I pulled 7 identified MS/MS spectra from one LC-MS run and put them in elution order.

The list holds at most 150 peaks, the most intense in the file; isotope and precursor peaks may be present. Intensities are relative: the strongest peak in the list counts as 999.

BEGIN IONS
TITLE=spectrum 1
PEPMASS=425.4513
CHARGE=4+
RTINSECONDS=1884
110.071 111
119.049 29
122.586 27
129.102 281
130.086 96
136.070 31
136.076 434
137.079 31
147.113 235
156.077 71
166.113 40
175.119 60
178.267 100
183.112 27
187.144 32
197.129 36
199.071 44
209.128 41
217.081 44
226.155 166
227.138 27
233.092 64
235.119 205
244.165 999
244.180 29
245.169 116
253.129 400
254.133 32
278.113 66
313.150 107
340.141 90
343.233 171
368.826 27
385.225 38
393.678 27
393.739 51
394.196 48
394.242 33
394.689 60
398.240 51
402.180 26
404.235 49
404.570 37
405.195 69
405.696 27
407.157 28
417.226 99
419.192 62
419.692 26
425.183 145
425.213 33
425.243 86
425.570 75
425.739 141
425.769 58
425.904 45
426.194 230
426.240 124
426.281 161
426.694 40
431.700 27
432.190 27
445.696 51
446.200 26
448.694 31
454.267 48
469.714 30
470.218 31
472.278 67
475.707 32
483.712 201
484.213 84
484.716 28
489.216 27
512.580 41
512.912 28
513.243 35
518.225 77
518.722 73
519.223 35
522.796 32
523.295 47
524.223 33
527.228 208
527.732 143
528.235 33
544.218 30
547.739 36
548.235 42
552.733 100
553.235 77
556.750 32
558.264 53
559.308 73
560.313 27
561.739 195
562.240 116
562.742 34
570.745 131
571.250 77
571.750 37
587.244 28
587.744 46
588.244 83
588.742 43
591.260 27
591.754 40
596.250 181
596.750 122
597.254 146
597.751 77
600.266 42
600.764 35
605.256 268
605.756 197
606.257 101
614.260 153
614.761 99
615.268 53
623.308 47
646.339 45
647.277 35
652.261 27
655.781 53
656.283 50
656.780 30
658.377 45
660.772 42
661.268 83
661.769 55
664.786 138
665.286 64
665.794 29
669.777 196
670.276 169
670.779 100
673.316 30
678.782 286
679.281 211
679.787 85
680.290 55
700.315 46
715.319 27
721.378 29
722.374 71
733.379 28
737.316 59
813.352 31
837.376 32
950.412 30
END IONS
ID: YNEHRHESSSEVPK
P(correct): 99%
Fragment ions:
  110.071 H immonium
  122.586 y2^2+
  129.102 y1-H2O
  130.086 y1-NH3
  136.076 Y immonium
  137.079 Y immonium iso1
  147.113 y1
  197.129 internal-VP
  199.071 internal-ES-H2O
  217.081 internal-ES
  226.155 y2-H2O
  227.138 y2-NH3
  244.165 y2
  245.169 y2 iso1
  278.113 b2
  343.233 y3
  407.157 b3
  419.192 b6^2+
  419.692 b6^2+ iso1
  454.267 y4-H2O
  472.278 y4
  483.712 b7^2+
  484.213 b7^2+ iso1
  484.716 b7^2+ iso2
  512.580 y13^3+
  512.912 y13^3+ iso1
  513.243 y13^3+ iso2
  527.228 b8^2+
  527.732 b8^2+ iso1
  528.235 b8^2+ iso2
  544.218 b4
  559.308 y5
  560.313 y5 iso1
  561.739 b9-H2O^2+
  562.240 b9-H2O^2+ iso1
  562.742 b9-H2O^2+ iso2
  570.745 b9^2+
  571.250 b9^2+ iso1
  571.750 b9^2+ iso2
  605.256 b10-H2O^2+
  605.756 b10-H2O^2+ iso1
  606.257 b10-H2O^2+ iso2
  614.260 b10^2+
  614.761 b10^2+ iso1
  615.268 b10^2+ iso2
  646.339 y6
  669.777 b11-H2O^2+
  670.276 b11-H2O^2+ iso1
  670.779 b11-H2O^2+ iso2
  678.782 b11^2+
  679.281 b11^2+ iso1
  679.787 b11^2+ iso2
  680.290 b11^2+ iso3
  700.315 b5
  733.379 y7
  837.376 b6

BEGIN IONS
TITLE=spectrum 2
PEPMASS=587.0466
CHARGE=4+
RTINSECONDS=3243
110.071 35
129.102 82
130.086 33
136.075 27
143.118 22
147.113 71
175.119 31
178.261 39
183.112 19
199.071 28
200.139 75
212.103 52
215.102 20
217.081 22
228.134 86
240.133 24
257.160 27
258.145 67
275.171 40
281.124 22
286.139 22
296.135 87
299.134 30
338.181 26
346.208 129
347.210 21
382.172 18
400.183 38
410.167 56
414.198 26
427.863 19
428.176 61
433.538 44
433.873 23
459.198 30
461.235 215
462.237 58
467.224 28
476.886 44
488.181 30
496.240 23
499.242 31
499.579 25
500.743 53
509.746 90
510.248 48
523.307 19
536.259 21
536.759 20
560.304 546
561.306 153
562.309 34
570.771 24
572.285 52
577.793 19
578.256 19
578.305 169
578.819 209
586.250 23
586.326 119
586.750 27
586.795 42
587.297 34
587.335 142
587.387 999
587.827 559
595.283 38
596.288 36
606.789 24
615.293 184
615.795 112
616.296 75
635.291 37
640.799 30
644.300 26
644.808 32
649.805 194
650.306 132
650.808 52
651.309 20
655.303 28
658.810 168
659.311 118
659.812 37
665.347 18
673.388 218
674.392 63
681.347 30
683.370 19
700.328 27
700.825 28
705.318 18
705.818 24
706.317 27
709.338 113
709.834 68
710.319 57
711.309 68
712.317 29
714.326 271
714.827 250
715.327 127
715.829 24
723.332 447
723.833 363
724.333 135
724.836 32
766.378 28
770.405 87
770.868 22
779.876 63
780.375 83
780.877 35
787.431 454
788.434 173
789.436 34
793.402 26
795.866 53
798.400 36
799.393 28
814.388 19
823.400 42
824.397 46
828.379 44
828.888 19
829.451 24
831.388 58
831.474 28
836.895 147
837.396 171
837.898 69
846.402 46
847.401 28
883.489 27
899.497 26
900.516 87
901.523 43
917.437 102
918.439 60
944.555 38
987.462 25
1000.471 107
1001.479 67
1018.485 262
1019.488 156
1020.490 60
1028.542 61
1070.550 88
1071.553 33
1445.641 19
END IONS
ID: SAHYLHHATPNSEINIVDAQK
P(correct): 99%
Fragment ions:
  110.071 H immonium
  129.102 y1-H2O
  130.086 y1-NH3
  136.075 Y immonium
  147.113 y1
  199.071 internal-SE-H2O
  200.139 internal-IN-CO
  212.103 internal-PN
  215.102 internal-VD
  217.081 internal-SE
  228.134 internal-IN
  257.160 y2-H2O
  258.145 y2-NH3
  275.171 y2
  281.124 internal-PNS-H2O
  286.139 internal-VDA
  296.135 b3
  299.134 internal-PNS
  346.208 y3
  347.210 y3 iso1
  400.183 internal-TPNS
  414.198 internal-VDAQ
  428.176 internal-PNSE
  459.198 b4
  461.235 y4
  462.237 y4 iso1
  500.743 b9-H2O^2+
  509.746 b9^2+
  510.248 b9^2+ iso1
  560.304 y5
  561.306 y5 iso1
  562.309 y5 iso2
  572.285 b5
  615.293 b11^2+
  615.795 b11^2+ iso1
  616.296 b11^2+ iso2
  649.805 b12-H2O^2+
  650.306 b12-H2O^2+ iso1
  650.808 b12-H2O^2+ iso2
  651.309 b12-H2O^2+ iso3
  655.303 internal-PNSEIN
  658.810 b12^2+
  659.311 b12^2+ iso1
  659.812 b12^2+ iso2
  673.388 y6
  674.392 y6 iso1
  681.347 a6
  709.338 b6
  714.326 b13-H2O^2+
  714.827 b13-H2O^2+ iso1
  715.327 b13-H2O^2+ iso2
  715.829 b13-H2O^2+ iso3
  723.332 b13^2+
  723.833 b13^2+ iso1
  724.333 b13^2+ iso2
  724.836 b13^2+ iso3
  770.405 y7-NH3
  770.868 b14-H2O^2+
  779.876 b14^2+
  780.375 b14^2+ iso1
  780.877 b14^2+ iso2
  787.431 y7
  788.434 y7 iso1
  789.436 y7 iso2
  836.895 b15^2+
  837.396 b15^2+ iso1
  837.898 b15^2+ iso2
  846.402 b7
  847.401 b7 iso1
  883.489 y8-NH3
  900.516 y8
  901.523 y8 iso1
  917.437 b8
  918.439 b8 iso1
  1018.485 b9
  1019.488 b9 iso1
  1020.490 b9 iso2

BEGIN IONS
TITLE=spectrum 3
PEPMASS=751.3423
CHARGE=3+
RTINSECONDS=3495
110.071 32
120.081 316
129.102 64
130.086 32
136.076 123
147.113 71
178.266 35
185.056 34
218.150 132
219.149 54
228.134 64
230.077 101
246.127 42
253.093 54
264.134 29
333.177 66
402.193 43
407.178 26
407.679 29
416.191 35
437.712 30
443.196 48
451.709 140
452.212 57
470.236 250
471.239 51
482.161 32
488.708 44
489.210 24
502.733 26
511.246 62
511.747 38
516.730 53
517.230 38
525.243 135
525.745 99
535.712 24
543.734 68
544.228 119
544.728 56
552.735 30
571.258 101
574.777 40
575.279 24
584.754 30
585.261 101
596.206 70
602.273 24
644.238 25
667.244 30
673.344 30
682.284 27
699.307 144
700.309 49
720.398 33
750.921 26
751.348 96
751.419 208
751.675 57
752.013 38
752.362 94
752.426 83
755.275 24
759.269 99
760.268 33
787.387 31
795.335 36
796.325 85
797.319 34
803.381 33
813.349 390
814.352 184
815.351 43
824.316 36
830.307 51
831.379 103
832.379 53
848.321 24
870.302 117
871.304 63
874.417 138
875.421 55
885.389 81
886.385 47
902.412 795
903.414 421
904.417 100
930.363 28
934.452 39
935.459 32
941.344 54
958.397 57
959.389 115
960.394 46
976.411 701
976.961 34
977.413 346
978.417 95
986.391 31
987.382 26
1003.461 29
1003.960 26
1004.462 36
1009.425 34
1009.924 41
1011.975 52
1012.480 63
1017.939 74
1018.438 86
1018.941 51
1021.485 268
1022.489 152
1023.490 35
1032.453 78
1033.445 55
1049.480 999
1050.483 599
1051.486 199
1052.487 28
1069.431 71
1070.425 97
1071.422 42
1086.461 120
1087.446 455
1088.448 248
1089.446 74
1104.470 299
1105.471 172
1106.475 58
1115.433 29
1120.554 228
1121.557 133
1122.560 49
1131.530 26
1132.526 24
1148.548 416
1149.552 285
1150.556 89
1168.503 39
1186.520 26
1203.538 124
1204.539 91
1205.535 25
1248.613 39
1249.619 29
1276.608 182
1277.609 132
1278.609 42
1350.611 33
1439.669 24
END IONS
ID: DNANRPYAFVQYNNDHDAK
P(correct): 99%
Fragment ions:
  110.071 H immonium
  120.081 F immonium
  129.102 y1-H2O
  130.086 y1-NH3
  136.076 Y immonium
  147.113 y1
  218.150 y2
  228.134 internal-VQ
  230.077 b2
  253.093 internal-DH
  333.177 y3
  407.178 y7^2+
  407.679 b7-NH3^2+
  416.191 b7^2+
  443.196 b8-NH3^2+
  451.709 b8^2+
  452.212 b8^2+ iso1
  470.236 y4
  471.239 y4 iso1
  482.161 internal-NDHD
  488.708 y8^2+
  489.210 y8^2+ iso1
  516.730 b9-NH3^2+
  517.230 b9-NH3^2+ iso1
  525.243 b9^2+
  525.745 b9^2+ iso1
  543.734 y9-H2O^2+
  544.228 y9-NH3^2+
  544.728 y9-NH3^2+ iso1
  552.735 y9^2+
  571.258 b5
  574.777 b10^2+
  575.279 b10^2+ iso1
  585.261 y5
  602.273 y10^2+
  682.284 y6-NH3
  699.307 y6
  700.309 y6 iso1
  795.335 y7-H2O
  796.325 y7-NH3
  803.381 a7
  813.349 y7
  814.352 y7 iso1
  815.351 y7 iso2
  831.379 b7
  832.379 b7 iso1
  874.417 a8
  875.421 a8 iso1
  885.389 b8-NH3
  886.385 b8-NH3 iso1
  902.412 b8
  903.414 b8 iso1
  904.417 b8 iso2
  958.397 y8-H2O
  959.389 y8-NH3
  960.394 y8-NH3 iso1
  976.411 y8
  977.413 y8 iso1
  978.417 y8 iso2
  1003.461 y17-NH3^2+
  1003.960 y17-NH3^2+ iso1
  1004.462 y17-NH3^2+ iso2
  1009.425 b17-NH3^2+
  1009.924 b17-NH3^2+ iso1
  1011.975 y17^2+
  1012.480 y17^2+ iso1
  1017.939 b17^2+
  1018.438 b17^2+ iso1
  1018.941 b17^2+ iso2
  1021.485 a9
  1022.489 a9 iso1
  1023.490 a9 iso2
  1032.453 b9-NH3
  1049.480 b9
  1050.483 b9 iso1
  1051.486 b9 iso2
  1052.487 b9 iso3
  1086.461 y9-H2O
  1087.446 y9-NH3
  1088.448 y9-NH3 iso1
  1089.446 y9-NH3 iso2
  1104.470 y9
  1105.471 y9 iso1
  1106.475 y9 iso2
  1120.554 a10
  1121.557 a10 iso1
  1122.560 a10 iso2
  1131.530 b10-NH3
  1132.526 b10-NH3 iso1
  1148.548 b10
  1149.552 b10 iso1
  1150.556 b10 iso2
  1186.520 y10-NH3
  1203.538 y10
  1204.539 y10 iso1
  1205.535 y10 iso2
  1248.613 a11
  1249.619 a11 iso1
  1276.608 b11
  1277.609 b11 iso1
  1278.609 b11 iso2
  1350.611 y11
  1439.669 b12

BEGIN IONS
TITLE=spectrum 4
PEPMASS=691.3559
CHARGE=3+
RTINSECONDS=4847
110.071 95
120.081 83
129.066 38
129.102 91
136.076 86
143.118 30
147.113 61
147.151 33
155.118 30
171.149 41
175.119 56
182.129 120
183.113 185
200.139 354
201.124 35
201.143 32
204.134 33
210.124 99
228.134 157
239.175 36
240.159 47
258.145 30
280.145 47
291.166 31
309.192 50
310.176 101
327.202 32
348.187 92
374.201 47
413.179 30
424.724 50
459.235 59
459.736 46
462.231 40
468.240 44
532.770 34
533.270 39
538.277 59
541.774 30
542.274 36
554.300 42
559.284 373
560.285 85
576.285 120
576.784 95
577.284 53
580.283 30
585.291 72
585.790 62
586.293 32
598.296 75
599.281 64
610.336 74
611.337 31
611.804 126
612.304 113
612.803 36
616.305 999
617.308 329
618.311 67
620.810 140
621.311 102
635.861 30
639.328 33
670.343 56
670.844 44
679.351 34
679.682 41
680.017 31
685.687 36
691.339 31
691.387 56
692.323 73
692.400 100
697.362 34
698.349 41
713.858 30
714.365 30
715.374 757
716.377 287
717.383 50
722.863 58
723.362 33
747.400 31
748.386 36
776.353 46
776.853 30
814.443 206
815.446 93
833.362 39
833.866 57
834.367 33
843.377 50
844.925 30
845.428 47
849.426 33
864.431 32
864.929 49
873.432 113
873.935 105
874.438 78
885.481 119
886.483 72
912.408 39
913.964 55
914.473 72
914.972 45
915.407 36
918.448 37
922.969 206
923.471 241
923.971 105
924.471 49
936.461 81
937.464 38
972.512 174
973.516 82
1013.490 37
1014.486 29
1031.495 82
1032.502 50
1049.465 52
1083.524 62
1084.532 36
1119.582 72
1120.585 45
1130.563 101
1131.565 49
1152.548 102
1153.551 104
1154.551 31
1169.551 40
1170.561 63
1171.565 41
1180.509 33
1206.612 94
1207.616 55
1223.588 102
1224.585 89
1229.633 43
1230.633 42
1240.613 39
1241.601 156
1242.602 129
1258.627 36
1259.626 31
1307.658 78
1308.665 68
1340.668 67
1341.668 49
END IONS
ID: QVVGPFHTSFSAVVGPNGSGK
P(correct): 99%
Fragment ions:
  110.071 H immonium
  120.081 F immonium
  129.102 y1-H2O
  147.113 y1
  200.139 a2
  201.143 a2 iso1
  204.134 y2
  210.124 b2-H2O
  228.134 b2
  258.145 internal-SAV
  280.145 y6^2+
  291.166 y3
  309.192 b3-H2O
  310.176 b3-NH3
  327.202 b3
  348.187 y4
  374.201 b7-H2O^2+
  413.179 internal-PNGSG
  424.724 b8-H2O^2+
  462.231 y5
  468.240 b9-H2O^2+
  541.774 b10-H2O^2+
  542.274 b10-H2O^2+ iso1
  559.284 y6
  560.285 y6 iso1
  585.291 b11-H2O^2+
  585.790 b11-H2O^2+ iso1
  586.293 b11-H2O^2+ iso2
  598.296 y7-H2O
  599.281 y7-NH3
  610.336 b6-H2O
  611.337 b6-H2O iso1
  616.305 y7
  617.308 y7 iso1
  618.311 y7 iso2
  620.810 b12-H2O^2+
  621.311 b12-H2O^2+ iso1
  670.343 b13-H2O^2+
  670.844 b13-H2O^2+ iso1
  679.351 b13^2+
  697.362 y8-H2O
  698.349 y8-NH3
  713.858 y15-H2O^2+
  714.365 y15-H2O^2+ iso1
  715.374 y8
  716.377 y8 iso1
  717.383 y8 iso2
  722.863 y15^2+
  723.362 y15^2+ iso1
  747.400 b7-H2O
  814.443 y9
  815.446 y9 iso1
  844.925 y17^2+
  845.428 y17^2+ iso1
  849.426 b8-NH3
  864.431 y18-H2O^2+
  864.929 y18-NH3^2+
  873.432 y18^2+
  873.935 y18^2+ iso1
  874.438 y18^2+ iso2
  885.481 y10
  886.483 y10 iso1
  913.964 y19-H2O^2+
  914.473 y19-H2O^2+ iso1
  914.972 y19-H2O^2+ iso2
  922.969 y19^2+
  923.471 y19^2+ iso1
  923.971 y19^2+ iso2
  924.471 y19^2+ iso3
  936.461 b9-NH3
  937.464 b9-NH3 iso1
  972.512 y11
  973.516 y11 iso1
  1083.524 b10-NH3
  1084.532 b10-NH3 iso1
  1119.582 y12
  1120.585 y12 iso1
  1170.561 b11-NH3
  1171.565 b11-NH3 iso1
  1206.612 y13
  1207.616 y13 iso1
  1230.633 a12
  1240.613 b12-H2O
  1241.601 b12-NH3
  1242.602 b12-NH3 iso1
  1258.627 b12
  1259.626 b12 iso1
  1307.658 y14
  1308.665 y14 iso1
  1340.668 b13-NH3
  1341.668 b13-NH3 iso1

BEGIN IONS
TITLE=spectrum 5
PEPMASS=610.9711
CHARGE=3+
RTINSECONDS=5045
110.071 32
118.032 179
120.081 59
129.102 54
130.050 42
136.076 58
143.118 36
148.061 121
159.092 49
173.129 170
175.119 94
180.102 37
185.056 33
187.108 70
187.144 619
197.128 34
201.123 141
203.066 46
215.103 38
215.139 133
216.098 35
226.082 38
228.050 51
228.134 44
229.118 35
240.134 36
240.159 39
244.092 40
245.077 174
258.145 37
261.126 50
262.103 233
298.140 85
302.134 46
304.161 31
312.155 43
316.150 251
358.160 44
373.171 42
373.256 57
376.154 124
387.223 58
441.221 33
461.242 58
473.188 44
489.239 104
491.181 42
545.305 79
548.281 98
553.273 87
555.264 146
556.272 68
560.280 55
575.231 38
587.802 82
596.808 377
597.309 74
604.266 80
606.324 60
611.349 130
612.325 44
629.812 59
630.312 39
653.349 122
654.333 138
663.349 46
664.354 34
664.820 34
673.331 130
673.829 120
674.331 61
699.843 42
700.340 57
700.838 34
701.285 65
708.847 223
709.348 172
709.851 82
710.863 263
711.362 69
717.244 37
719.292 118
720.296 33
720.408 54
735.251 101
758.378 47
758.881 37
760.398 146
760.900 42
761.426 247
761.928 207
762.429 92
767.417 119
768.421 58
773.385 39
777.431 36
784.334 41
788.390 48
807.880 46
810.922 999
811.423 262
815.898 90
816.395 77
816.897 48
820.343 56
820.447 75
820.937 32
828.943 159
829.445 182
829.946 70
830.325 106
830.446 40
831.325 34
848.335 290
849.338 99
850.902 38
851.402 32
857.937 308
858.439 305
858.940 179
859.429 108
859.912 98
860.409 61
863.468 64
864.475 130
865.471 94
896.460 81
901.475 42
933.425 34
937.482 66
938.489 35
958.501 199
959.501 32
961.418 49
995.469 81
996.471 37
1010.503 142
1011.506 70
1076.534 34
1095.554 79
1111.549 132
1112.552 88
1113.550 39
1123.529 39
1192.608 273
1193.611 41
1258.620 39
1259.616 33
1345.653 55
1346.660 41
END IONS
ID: LSDVASFTNELVNHER
P(correct): 99%
Fragment ions:
  110.071 H immonium
  120.081 F immonium
  173.129 a2
  175.119 y1
  201.123 b2
  240.134 internal-VAS-H2O
  258.145 internal-VAS
  298.140 b3-H2O
  302.134 internal-SDV
  304.161 y2
  316.150 b3
  373.171 internal-SDVA
  441.221 y3
  555.264 y4
  556.272 y4 iso1
  629.812 y10^2+
  630.312 y10^2+ iso1
  654.333 y5
  664.820 y11-NH3^2+
  673.331 y11^2+
  673.829 y11^2+ iso1
  674.331 y11^2+ iso2
  699.843 y12-H2O^2+
  700.340 y12-NH3^2+
  700.838 y12-NH3^2+ iso1
  708.847 y12^2+
  709.348 y12^2+ iso1
  709.851 y12^2+ iso2
  758.378 y13^2+
  758.881 y13^2+ iso1
  767.417 y6
  768.421 y6 iso1
  815.898 y14^2+
  816.395 y14^2+ iso1
  816.897 y14^2+ iso2
  850.902 y15-NH3^2+
  851.402 y15-NH3^2+ iso1
  896.460 y7
  1010.503 y8
  1011.506 y8 iso1
  1111.549 y9
  1112.552 y9 iso1
  1113.550 y9 iso2
  1258.620 y10
  1259.616 y10 iso1
  1345.653 y11
  1346.660 y11 iso1

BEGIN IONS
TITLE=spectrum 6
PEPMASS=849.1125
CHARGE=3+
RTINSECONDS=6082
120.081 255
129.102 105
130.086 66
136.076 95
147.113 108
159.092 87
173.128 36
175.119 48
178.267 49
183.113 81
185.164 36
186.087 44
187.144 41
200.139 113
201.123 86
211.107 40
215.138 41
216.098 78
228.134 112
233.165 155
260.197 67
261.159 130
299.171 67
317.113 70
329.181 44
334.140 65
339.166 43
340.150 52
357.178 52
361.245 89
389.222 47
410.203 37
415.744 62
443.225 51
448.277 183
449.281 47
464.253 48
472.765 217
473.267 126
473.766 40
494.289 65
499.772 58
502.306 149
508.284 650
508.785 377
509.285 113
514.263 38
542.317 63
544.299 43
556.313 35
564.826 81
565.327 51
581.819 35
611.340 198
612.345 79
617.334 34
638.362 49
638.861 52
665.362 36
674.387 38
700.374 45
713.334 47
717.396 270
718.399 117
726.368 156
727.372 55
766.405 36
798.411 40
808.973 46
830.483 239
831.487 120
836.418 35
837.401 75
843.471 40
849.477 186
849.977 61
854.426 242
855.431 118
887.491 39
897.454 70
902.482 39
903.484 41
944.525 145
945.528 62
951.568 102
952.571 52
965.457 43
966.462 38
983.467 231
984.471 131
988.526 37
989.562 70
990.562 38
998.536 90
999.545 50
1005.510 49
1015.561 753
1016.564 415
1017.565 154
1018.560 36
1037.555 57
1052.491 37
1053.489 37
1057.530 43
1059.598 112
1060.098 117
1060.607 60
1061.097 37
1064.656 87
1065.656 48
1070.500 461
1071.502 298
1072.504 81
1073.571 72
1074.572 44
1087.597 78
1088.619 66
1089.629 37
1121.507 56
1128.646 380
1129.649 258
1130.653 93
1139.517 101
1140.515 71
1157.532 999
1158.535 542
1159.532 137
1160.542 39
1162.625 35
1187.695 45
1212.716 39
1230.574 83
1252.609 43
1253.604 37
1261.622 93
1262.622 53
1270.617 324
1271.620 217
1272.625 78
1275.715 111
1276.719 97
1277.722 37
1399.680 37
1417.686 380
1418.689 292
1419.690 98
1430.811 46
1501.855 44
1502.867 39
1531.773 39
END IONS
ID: KM(ox)IITNINAIFLSSEQDYSTLK
P(correct): 99%
Fragment ions:
  120.081 F immonium
  129.102 y1-H2O
  130.086 y1-NH3
  136.076 Y immonium
  147.113 y1
  173.128 internal-LS-CO
  183.113 internal-LS-H2O
  186.087 internal-NA
  187.144 internal-IT-CO
  200.139 internal-NI-CO
  201.123 internal-LS
  215.138 internal-IT
  216.098 internal-TN
  228.134 internal-NI
  233.165 internal-IF-CO
  260.197 y2
  261.159 internal-IF
  299.171 internal-INA
  329.181 internal-ITN
  361.245 y3
  389.222 b3
  415.744 b7^2+
  443.225 internal-TNIN
  448.277 y4
  449.281 y4 iso1
  464.253 b8-NH3^2+
  472.765 b8^2+
  473.267 b8^2+ iso1
  473.766 b8^2+ iso2
  499.772 b9-NH3^2+
  502.306 b4
  508.284 b9^2+
  508.785 b9^2+ iso1
  509.285 b9^2+ iso2
  556.313 b10-NH3^2+
  564.826 b10^2+
  565.327 b10^2+ iso1
  611.340 y5
  612.345 y5 iso1
  638.362 b11^2+
  638.861 b11^2+ iso1
  700.374 b6-NH3
  717.396 b6
  718.399 b6 iso1
  726.368 y6
  727.372 y6 iso1
  830.483 b7
  831.487 b7 iso1
  836.418 y7-H2O
  837.401 y7-NH3
  854.426 y7
  855.431 y7 iso1
  944.525 b8
  945.528 b8 iso1
  951.568 b9-CH4SO
  952.571 b9-CH4SO iso1
  965.457 y8-H2O
  966.462 y8-H2O iso1
  983.467 y8
  984.471 y8 iso1
  998.536 b9-NH3
  999.545 b9-NH3 iso1
  1015.561 b9
  1016.564 b9 iso1
  1017.565 b9 iso2
  1018.560 b9 iso3
  1052.491 y9-H2O
  1053.489 y9-H2O iso1
  1070.500 y9
  1071.502 y9 iso1
  1072.504 y9 iso2
  1128.646 b10
  1129.649 b10 iso1
  1130.653 b10 iso2
  1139.517 y10-H2O
  1140.515 y10-H2O iso1
  1157.532 y10
  1158.535 y10 iso1
  1159.532 y10 iso2
  1160.542 y10 iso3
  1252.609 y11-H2O
  1253.604 y11-H2O iso1
  1270.617 y11
  1271.620 y11 iso1
  1272.625 y11 iso2
  1275.715 b11
  1276.719 b11 iso1
  1277.722 b11 iso2
  1399.680 y12-H2O
  1417.686 y12
  1418.689 y12 iso1
  1419.690 y12 iso2

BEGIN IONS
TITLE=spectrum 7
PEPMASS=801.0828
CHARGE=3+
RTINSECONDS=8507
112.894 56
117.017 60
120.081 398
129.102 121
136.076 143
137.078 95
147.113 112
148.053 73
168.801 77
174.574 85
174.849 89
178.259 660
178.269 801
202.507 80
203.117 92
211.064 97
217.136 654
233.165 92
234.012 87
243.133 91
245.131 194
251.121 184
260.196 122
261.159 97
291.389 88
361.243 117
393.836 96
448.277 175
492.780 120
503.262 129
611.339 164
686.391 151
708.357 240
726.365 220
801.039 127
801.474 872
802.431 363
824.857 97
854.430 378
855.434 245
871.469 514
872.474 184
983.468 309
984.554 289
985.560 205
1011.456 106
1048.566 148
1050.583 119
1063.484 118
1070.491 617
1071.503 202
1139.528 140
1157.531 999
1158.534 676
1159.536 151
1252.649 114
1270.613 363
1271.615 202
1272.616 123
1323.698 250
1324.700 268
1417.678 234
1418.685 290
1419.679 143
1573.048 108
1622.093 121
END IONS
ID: MIITNINAIFLSSEQDYSTLK
P(correct): 99%
Fragment ions:
  120.081 F immonium
  129.102 y1-H2O
  136.076 Y immonium
  147.113 y1
  217.136 a2
  233.165 internal-IF-CO
  245.131 b2
  260.196 y2
  261.159 internal-IF
  361.243 y3
  448.277 y4
  611.339 y5
  686.391 b6
  708.357 y6-H2O
  726.365 y6
  854.430 y7
  855.434 y7 iso1
  871.469 b8
  872.474 b8 iso1
  983.468 y8
  984.554 b9
  985.560 b9 iso1
  1070.491 y9
  1071.503 y9 iso1
  1139.528 y10-H2O
  1157.531 y10
  1158.534 y10 iso1
  1159.536 y10 iso2
  1270.613 y11
  1271.615 y11 iso1
  1272.616 y11 iso2
  1417.678 y12
  1418.685 y12 iso1
  1419.679 y12 iso2

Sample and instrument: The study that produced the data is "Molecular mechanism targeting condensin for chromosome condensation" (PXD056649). The sample originates from Saccharomyces cerevisiae. Crosslinking mass spectrometry of recombinant budding yeast proteins to map how the shugoshin Sgo1 binds the condensin subunit Ycg1. Full-length Sgo1 with the condensin holo-complex, and an Sgo1 fragment (350-590) with a Ycg1-Brn1 subcomplex, were crosslinked with BS3 or EDC and the crosslinked bands were digested and analysed. Sample conditions: material: recombinant full-length Sgo1 with condensin holo-complex; treatment: BS3 crosslinking; extract: gel band, GluC then trypsin digest. Cleavage enzyme: trypsin. Data were collected on Orbitrap Fusion Lumos.